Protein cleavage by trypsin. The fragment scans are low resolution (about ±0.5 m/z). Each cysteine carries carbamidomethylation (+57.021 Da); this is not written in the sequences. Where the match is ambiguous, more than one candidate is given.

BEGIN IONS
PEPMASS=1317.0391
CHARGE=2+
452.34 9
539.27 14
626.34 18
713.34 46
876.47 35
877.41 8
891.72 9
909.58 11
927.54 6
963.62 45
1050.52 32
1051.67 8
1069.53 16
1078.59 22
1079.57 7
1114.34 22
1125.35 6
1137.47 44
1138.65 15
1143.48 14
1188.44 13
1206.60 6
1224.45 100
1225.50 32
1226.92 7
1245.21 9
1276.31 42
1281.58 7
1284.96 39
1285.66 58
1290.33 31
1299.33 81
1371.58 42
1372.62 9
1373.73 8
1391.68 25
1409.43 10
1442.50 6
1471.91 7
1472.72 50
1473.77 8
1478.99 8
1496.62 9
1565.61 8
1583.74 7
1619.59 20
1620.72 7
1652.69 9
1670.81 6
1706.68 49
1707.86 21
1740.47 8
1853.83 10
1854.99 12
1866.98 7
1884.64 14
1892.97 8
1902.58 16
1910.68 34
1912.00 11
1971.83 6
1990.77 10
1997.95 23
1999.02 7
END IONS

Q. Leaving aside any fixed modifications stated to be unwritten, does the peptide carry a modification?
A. Yes. Modification entry: oxidation on M12.

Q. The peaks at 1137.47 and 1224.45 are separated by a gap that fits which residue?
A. The gap comes to 86.98. The residue that fits is serine (S), residue mass 87.03.

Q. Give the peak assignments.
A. y4 452.34, y5 +S 539.27, y6 +S 626.34, y7 +S 713.34, y8 +Y 876.47, y9 +S 963.62, y10 +S 1050.52, y11 +S 1137.47, y12 +S 1224.45, y13 +F 1371.58, y14 +T 1472.72, y15 +M[+15.9949] 1619.59, y16 +S 1706.68, y17 +F 1853.83, y18 +G 1910.68, y19 +S 1997.95, y21^2+ +TG 1078.59, y22^2+ +A 1114.34, y24^2+ +FD 1245.21, b14 1409.43, b15 +S 1496.62, b16 +S 1583.74, b17 +S 1670.81, y12-H2O 1206.60, y21-H2O^2+ 1069.53, b10-H2O 909.58, b12-H2O 1143.48, b14-H2O 1391.68, b16-H2O 1565.61, b17-H2O 1652.69, b19-H2O 1902.58, y8 isotope 877.41, y10 isotope 1051.67, y11 isotope 1138.65, y12 isotope 1225.50, y13 isotope 1372.62, y14 isotope 1473.77, y15 isotope 1620.72, y16 isotope 1707.86, y17 isotope 1854.99, y19 isotope 1999.02

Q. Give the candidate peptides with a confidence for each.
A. GSFDATGSGFSM[+15.9949]TFSSSSYSSSGYGR
Confidence: 99%

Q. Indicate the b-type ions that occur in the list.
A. b14, b15, b16 and b17.

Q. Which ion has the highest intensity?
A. For m/z 1224.45, the assignment is y12: the last 12 residues (SSSSYSSSGYGR), charge 1+.

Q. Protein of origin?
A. Plectin (PLEC, Q15149), residues 4641 to 4666.